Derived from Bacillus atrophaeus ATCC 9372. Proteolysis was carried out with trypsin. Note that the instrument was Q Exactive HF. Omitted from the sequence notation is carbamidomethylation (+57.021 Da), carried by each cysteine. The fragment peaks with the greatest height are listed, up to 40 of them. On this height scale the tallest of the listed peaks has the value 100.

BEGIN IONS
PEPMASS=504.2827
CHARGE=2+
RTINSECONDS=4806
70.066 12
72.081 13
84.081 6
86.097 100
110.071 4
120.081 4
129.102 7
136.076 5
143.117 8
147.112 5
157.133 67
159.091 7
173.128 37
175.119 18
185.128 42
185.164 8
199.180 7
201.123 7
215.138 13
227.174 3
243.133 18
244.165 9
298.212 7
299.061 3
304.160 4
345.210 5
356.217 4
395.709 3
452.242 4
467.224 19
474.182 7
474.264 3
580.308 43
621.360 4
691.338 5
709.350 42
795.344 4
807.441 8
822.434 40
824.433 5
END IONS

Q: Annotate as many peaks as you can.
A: 147.112: y1, 244.165: y2, 345.210: y3, 621.360: y5, 807.441: y6, 201.123: b2, 129.102: y1-H2O, 395.709: y6-NH3++, 173.128: a2, 70.066: imm P, 72.081: imm V, 84.081: imm K-NH3, 86.097: imm L/I, 136.076: imm Y, 159.091: imm W

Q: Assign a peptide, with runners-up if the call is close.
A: TVWYLTPK (85%) or something unlisted (15%)

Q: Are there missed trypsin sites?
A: No missed sites.

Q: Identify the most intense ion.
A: Assignment for m/z 86.097: imm L/I, i.e. the immonium ion of leucine or isoleucine.